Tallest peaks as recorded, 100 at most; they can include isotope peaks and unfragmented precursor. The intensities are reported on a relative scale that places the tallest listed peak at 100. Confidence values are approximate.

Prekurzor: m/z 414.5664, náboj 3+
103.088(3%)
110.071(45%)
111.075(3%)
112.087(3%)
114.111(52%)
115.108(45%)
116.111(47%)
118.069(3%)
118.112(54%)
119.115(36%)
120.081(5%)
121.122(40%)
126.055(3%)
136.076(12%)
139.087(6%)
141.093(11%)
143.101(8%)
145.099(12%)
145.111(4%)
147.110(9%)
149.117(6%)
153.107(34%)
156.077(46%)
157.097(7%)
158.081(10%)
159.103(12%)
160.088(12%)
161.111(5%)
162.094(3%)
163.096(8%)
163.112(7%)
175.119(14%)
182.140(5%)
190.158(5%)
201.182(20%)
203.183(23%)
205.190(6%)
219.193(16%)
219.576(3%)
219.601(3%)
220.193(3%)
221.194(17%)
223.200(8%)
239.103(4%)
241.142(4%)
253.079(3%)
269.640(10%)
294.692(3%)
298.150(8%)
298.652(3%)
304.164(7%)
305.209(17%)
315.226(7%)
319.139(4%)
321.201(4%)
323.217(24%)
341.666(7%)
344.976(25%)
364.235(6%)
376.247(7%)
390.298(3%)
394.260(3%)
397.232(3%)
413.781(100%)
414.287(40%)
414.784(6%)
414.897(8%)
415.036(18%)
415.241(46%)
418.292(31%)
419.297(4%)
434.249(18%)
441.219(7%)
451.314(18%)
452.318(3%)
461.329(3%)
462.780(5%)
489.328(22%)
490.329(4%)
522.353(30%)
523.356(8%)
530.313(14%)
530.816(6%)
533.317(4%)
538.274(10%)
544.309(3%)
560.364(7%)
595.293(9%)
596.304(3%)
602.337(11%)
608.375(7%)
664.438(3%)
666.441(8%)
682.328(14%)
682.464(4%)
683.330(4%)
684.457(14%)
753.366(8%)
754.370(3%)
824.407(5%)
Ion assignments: 175.119 y(1) | 304.164 y(2) | 441.219 y(3) | 538.274 y(4) | 269.640 y(4)^2 | 595.293 y(5) | 298.150 y(5)^2 | 682.328 y(6) | 341.666 y(6)^2 | 753.366 y(7) | 824.407 y(8) | 418.292 b(1) | 489.328 b(2) | 560.364 b(3) | 390.298 a(1) | 110.071 Imm-H | 112.087 Imm-R-NH3 | 114.111 tag reporter | 115.108 tag reporter | 116.111 tag reporter | 118.112 tag reporter | 119.115 tag reporter | 121.122 tag reporter | 111.075 Imm-H iso1 | 298.652 y(5)^2 iso1 | 419.297 b(1) iso1 | 490.329 b(2) iso1 | 683.330 y(6) iso1 | 754.370 y(7) iso1
Putative peptide: (+304.21)-LAASGPHER
Confidence: 0.99
Mass error: -4.6 ppm
Backbone bonds with an ion: 8 of 8
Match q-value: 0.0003
Protein: MAM domain-containing protein (C7M84_021445, A0A3R7PBW7)
Protein's organism: Penaeus vannamei
Observed mass: 1240.677 Da
Order taken from the database: none

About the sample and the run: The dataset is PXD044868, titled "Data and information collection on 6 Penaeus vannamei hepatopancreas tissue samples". Species of origin: Penaeus vannamei. Sample details: material: hepatopancreas; treatment: white spot syndrome virus infection; time: 12 h post infection. Digest: trypsin. Acquisition instrument: Q Exactive HF.